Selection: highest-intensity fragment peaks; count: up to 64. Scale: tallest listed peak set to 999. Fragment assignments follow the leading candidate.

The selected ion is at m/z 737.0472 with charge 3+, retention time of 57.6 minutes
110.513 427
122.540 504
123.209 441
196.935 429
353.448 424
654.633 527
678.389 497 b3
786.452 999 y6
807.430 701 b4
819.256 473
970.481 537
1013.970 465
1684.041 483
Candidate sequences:
#1 (+304.21)-LMEEC(+57.02)DELVEIIQQR (prob. 60%)

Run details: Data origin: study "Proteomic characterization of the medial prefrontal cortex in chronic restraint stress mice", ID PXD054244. Sample source (organism): Mus musculus. Cleaved with trypsin. The instrument in this experiment was Orbitrap Fusion Lumos.